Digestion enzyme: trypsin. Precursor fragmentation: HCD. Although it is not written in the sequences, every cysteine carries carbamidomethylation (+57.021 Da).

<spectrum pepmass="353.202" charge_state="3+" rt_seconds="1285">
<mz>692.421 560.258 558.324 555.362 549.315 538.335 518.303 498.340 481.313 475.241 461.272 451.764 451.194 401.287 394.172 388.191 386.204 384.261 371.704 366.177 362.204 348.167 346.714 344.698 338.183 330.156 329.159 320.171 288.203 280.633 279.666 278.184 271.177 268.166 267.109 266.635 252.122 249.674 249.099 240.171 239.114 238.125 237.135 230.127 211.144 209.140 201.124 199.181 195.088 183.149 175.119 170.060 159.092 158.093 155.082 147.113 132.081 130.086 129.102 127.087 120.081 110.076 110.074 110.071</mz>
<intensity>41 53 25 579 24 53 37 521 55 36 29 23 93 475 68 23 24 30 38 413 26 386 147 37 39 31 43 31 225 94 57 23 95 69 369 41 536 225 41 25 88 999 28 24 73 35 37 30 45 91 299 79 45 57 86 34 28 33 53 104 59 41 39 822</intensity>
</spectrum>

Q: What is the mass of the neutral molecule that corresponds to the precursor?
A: By the relation M = (m/z − 1.00728) × 3, M is 1056.584 Da.

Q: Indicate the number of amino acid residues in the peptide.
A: It contains 9 residues.

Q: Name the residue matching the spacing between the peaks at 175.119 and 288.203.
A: Gap of 113.084 observed, consistent with residue mass 113.084 for leucine or isoleucine (L/I).

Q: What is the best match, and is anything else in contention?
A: HQ(deam)VHGPLLR
P(correct): 99%
Other candidates: n/a

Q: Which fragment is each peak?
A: imm(H) (110.071); y5 (555.362); b4^2 (252.122); y4 (498.340); y3 (401.287); b3 (366.177); b3-H2O (348.167); b2 (267.109); y1 (175.119); y4^2 (249.674); y2 (288.203); y6^2 (346.714); internal GP-CO (127.087); y2-NH3 (271.177); b5^2 (280.633); internal PL-CO (183.149); a2 (239.114); internal GP (155.082); internal PL (211.144); internal GPL (268.166); y1-NH3 (158.093); y4-NH3 (481.313); b5 (560.258); y5-NH3 (538.335); internal HG (195.088); b6^2 (329.159); y6 (692.421); b2-H2O (249.099); a3 (338.183); internal VH-CO (209.140); y3-NH3 (384.261); internal VH (237.135); y5^2 (278.184)

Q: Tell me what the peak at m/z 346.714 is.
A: m/z 346.714 corresponds to y6^2, i.e. the last 6 residues (HGPLLR), charge 2+.

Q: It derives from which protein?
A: Basement membrane-specific heparan sulfate proteoglycan core protein (HSPG2, P98160), residues 2871 to 2879.

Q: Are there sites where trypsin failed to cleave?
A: The peptide contains none.

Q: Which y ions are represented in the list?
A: y1, y2, y3, y4, y5 and y6.